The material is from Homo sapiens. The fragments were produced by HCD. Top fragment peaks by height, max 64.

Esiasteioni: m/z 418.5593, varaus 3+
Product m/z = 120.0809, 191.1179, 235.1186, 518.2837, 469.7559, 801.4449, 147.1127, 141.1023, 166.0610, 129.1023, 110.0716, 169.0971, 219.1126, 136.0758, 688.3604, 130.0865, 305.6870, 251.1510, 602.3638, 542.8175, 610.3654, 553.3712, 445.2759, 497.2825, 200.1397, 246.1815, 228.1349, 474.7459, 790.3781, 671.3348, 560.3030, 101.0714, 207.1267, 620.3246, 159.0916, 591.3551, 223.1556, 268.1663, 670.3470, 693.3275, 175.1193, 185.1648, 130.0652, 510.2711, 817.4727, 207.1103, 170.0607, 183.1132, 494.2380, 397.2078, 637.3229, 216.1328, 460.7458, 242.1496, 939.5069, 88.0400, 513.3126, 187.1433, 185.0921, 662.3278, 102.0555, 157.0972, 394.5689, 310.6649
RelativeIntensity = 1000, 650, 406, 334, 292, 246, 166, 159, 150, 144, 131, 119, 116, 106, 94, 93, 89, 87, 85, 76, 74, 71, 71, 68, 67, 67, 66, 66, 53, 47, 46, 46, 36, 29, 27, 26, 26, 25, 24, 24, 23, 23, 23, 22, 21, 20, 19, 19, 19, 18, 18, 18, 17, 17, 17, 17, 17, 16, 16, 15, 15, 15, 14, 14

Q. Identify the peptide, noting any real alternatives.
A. AFPHLQDAQVK
Assignment confidence: almost certain

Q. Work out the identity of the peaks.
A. y1 at 147.1127 | y2 at 246.1815 | y4 at 445.2759 | y5 at 560.3030 | y6 at 688.3604 | y7 at 801.4449 | y8²⁺ at 469.7559 | y9²⁺ at 518.2837 | b2 at 219.1126 | y1-H2O at 129.1023 | y1-NH3 at 130.0865 | y6-H2O at 670.3470 | y6-NH3 at 671.3348 | y8-H2O²⁺ at 460.7458 | a2 at 191.1179 | int(QV-CO) at 200.1397 | int(HL-CO) at 223.1556 | int(QV) at 228.1349 | int(PH) at 235.1186 | int(LQ) at 242.1496 | int(HL) at 251.1510 | int(HLQD) at 494.2380 | int(PHLQDA) at 662.3278 | imm(D) at 88.0400 | imm(Q) at 101.0714 | imm(H) at 110.0716 | imm(F) at 120.0809